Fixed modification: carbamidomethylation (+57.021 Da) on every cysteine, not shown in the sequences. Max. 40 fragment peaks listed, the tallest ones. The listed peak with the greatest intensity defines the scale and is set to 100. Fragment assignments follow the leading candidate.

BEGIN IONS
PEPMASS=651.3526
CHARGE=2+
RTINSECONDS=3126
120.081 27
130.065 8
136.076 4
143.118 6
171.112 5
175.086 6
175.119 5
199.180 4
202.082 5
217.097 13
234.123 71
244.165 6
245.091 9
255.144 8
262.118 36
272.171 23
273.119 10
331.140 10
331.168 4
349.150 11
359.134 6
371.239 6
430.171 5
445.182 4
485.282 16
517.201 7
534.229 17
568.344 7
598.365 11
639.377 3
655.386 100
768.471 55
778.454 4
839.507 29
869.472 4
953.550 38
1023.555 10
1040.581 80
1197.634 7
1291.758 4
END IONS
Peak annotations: Imm-F = 120.08, internal IG-CO = 143.12, internal IG = 171.11, y1 = 175.12, internal SN = 202.08, a2 = 234.12, b2-NH3 = 245.09, y2-NH3 = 255.14, b2 = 262.12, y2 = 272.17, internal SNA = 273.12, b3-H2O = 331.14, b3 = 349.15, y3 = 371.24, b4-H2O = 445.18, y4 = 485.28, b5-NH3 = 517.20, b5 = 534.23, y5 = 598.37, y6 = 655.39, y7 = 768.47, y8 = 839.51, y9 = 953.55, y10-NH3 = 1023.56, y10 = 1040.58
First choice: NFSNAIGINVPR (prob. 0.99)
Modified residues: none
Formula: C57H92N18O17
Calculated monoisotopic mass: 1300.6888 Da
Mass error: +1.4 ppm
Bond coverage: 10 of 11
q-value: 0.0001
Protein match: UTP--glucose-1-phosphate uridylyltransferase (LOC116294383, A0A6P8HYV3)
Location: 369-380
Neutral mass: 1300.691 Da
Stretches of unproven order: N1-F2

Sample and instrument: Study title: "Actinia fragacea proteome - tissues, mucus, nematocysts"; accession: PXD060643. Source species: Actinia fragacea. Conditions of this sample: material: nematocysts; extract: SDT buffer protein extract, trypsin digest. The enzyme used for digestion was trypsin. The data come from Q Exactive HF.